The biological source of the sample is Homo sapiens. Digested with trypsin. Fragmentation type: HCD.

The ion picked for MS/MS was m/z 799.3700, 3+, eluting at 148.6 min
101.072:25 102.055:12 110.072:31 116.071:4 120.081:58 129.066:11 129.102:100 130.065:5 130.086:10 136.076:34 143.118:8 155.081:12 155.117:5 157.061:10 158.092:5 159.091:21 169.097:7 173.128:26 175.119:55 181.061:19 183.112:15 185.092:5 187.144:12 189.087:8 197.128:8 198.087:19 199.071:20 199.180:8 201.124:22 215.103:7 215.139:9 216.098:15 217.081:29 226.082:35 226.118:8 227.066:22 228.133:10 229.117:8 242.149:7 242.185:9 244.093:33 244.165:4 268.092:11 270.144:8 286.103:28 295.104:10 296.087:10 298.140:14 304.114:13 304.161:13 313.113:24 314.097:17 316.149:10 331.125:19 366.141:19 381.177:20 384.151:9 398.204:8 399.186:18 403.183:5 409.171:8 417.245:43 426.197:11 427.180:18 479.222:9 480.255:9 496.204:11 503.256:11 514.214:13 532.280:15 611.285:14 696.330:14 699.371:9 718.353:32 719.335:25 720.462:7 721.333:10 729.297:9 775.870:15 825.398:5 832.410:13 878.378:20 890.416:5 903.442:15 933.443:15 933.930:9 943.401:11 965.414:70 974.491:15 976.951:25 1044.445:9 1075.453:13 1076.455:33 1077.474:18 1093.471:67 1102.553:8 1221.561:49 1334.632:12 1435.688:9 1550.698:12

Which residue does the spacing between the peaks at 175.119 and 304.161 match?
The distance between the peaks is 129.042, which fits the residue mass of glutamate (E), 129.043.

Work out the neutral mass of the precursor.
2395.088 Da, from (m/z − 1.00728) × 3.

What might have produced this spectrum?
QDSLSSEVDTLKQSC[Carbamidomethyl]WDLER [firm]

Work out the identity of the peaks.
mz,ion
965.414,y7
1093.471,y8
175.119,y1
1221.561,y9
417.245,y3
226.082,b2-H2O
1076.455,y8-NH3
244.093,b2
718.353,y5
217.081,SE internal
286.103,SSE-H2O internal
173.128,SL-CO internal
101.072,a1
976.951,y16^2
313.113,b3-H2O
201.124,SL internal
227.066,b2-NH3
159.091,immonium W
878.378,y6
199.071,SE-H2O internal
331.125,b3
427.180,b4-NH3
314.097,b3-NH3
216.098,a2
532.280,y4
933.443,y15^2
775.870,y12^2
183.112,SL-H2O internal
611.285,y9^2
298.140,DSL-H2O internal
1075.453,y8-H2O
304.161,y2
514.214,b5-NH3
304.114,SSE internal
102.055,immonium E
187.144,TL-CO internal
1334.632,y10
1550.698,y12
943.401,b9-H2O
426.197,b4-H2O
316.149,DSL internal
215.139,TL internal
729.297,b7-H2O
242.185,LK internal
1435.688,y11
1044.445,b10-H2O
189.087,SE-CO internal
197.128,TL-H2O internal
229.117,EV internal
215.103,VD internal
403.183,DSLS internal
158.092,y1-NH3
825.398,y13^2

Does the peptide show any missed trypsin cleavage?
1, on the C-terminal side of K12.

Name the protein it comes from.
Golgin subfamily A member 3 (GOLGA3, Q08378), residues 463 to 482.

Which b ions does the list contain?
b2 and b3.

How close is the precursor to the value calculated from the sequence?
The computed m/z is 799.3727; the error is therefore -3.3 ppm.